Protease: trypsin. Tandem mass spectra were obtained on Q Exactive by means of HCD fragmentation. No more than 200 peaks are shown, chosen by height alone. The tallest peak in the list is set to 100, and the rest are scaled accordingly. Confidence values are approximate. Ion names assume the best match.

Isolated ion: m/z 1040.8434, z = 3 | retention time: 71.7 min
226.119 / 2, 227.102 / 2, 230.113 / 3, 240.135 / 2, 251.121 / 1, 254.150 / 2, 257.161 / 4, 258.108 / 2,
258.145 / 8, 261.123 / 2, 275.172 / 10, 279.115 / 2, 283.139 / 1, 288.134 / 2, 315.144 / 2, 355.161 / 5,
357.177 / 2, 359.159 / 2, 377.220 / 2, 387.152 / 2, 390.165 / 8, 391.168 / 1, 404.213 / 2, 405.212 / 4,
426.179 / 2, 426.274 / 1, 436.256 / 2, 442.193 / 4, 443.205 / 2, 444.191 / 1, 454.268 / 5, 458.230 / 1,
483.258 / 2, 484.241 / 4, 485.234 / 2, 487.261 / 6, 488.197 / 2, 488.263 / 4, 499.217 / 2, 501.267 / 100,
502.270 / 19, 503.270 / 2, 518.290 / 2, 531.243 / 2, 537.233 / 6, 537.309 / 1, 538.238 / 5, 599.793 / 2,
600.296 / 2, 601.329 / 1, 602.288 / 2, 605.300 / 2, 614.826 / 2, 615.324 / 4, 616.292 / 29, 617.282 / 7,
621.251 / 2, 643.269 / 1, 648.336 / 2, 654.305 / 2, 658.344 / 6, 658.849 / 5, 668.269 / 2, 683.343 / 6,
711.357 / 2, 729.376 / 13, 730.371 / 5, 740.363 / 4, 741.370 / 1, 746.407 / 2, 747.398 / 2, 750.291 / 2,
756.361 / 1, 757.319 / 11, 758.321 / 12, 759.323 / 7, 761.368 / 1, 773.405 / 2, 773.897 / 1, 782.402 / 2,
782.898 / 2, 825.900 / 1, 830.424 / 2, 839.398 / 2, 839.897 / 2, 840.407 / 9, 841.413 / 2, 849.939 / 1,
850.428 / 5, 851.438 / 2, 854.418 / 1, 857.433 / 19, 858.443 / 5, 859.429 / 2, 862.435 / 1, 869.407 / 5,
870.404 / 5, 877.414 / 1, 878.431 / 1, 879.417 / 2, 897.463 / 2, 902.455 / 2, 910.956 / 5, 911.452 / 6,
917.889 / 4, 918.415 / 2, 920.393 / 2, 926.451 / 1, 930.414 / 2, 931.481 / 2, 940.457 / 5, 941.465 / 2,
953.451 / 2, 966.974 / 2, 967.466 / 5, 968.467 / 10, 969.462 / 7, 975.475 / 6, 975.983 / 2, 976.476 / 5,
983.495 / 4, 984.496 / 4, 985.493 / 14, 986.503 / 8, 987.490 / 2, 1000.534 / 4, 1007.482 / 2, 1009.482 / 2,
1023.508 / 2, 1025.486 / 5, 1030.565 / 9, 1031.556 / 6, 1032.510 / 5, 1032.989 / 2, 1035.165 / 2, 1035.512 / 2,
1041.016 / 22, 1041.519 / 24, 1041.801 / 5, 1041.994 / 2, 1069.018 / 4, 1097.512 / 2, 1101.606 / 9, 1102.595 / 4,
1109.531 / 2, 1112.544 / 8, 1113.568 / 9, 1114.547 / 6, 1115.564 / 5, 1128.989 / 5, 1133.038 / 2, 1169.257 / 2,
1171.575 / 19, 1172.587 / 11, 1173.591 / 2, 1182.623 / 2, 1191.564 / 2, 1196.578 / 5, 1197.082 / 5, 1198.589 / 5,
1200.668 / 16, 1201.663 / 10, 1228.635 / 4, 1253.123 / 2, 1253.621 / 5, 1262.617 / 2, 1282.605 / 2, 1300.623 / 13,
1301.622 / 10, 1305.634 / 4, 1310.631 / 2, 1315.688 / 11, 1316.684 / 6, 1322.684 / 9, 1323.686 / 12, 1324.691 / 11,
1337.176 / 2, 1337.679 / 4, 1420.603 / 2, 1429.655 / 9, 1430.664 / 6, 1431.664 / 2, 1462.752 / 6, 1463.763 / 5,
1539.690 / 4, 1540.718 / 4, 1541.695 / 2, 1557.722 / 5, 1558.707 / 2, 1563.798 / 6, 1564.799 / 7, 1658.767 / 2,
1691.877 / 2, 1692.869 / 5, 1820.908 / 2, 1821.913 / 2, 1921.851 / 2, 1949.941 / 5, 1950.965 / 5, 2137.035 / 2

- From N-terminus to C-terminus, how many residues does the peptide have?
  Its length is 27 residues.

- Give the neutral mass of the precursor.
  3119.508 Da, from (m/z − 1.00728) × 3.

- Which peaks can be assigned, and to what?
  275.172 (y2 +QK) | 404.213 (y3 +E) | 501.267 (y4 +P) | 616.292 (y5 +D) | 729.376 (y6 +L) | 857.433 (y7 +Q) | 985.493 (y8 +Q) | 1171.575 (y9 +W) | 1300.623 (y10 +E) | 1429.655 (y11 +E) | 1557.722 (y12 +Q) | 1658.767 (y13 +T) | 258.145 (b3 +SLG) | 454.268 (b5 +PV) | 931.481 (b9) | 1030.565 (b10 +V) | 1101.606 (b11 +A) | 1200.668 (b12 +V) | 1315.688 (b13 +D) | 658.344 (b13²⁺) | 1462.752 (b14 +F) | 1563.798 (b15 +T) | 782.402 (b15²⁺) | 1691.877 (b16 +Q) | 1820.908 (b17 +E) | 910.956 (b17²⁺) | 1949.941 (b18 +E) | 975.475 (b18²⁺) | 1196.578 (b21²⁺ +WQQ) | 1253.123 (b22²⁺ +L) | 1310.631 (b23²⁺ +D) | 257.161 (y2-H2O) | 483.258 (y4-H2O) | 484.241 (y4-NH3) | 711.357 (y6-H2O) | 840.407 (y7-NH3) | 968.467 (y8-NH3) | 1282.605 (y10-H2O) | 1539.690 (y12-H2O) | 1540.718 (y12-NH3) | 240.135 (b3-H2O) | 436.256 (b5-H2O) | 773.405 (b15-H2O²⁺) | 773.897 (b15-NH3²⁺) | 902.455 (b17-NH3²⁺) | 966.974 (b18-NH3²⁺) | 426.274 (a5) | 1035.165 (p-NH3³⁺) | 227.102 (int. PE) | 230.113 (int. TQ) | 254.150 (int. GPV) | 258.108 (int. QE) | 315.144 (int. WQ) | 355.161 (int. PEQ) | 357.177 (int. QLD) | 387.152 (int. QEE) | 426.179 (int. EWQ-H2O) | 443.205 (int. WQQ) | 444.191 (int. EWQ) | 485.234 (int. QQLD) | 488.197 (int. TQEE) | 502.270 (y4 13C) | 503.270 (y4 13C2) | 658.849 (b13²⁺ 13C) | 782.898 (b15²⁺ 13C) | 841.413 (y7-NH3 13C) | 858.443 (y7 13C) | 911.452 (b17²⁺ 13C) | 969.462 (y8-NH3 13C) | 975.983 (b18²⁺ 13C) | 976.476 (b18²⁺ 13C2) | 986.503 (y8 13C) | 1172.587 (y9 13C) | 1173.591 (y9 13C2) | 1197.082 (b21²⁺ 13C) | 1201.663 (b12 13C) | 1253.621 (b22²⁺ 13C) | 1301.622 (y10 13C) | 1316.684 (b13 13C) | 1430.664 (y11 13C) | 1431.664 (y11 13C2) | 1463.763 (b14 13C) | 1564.799 (b15 13C) | 1821.913 (b17 13C)

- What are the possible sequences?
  {"SLGPVSFKDVAVDFTQEEWQQLDPEQK": "confident"}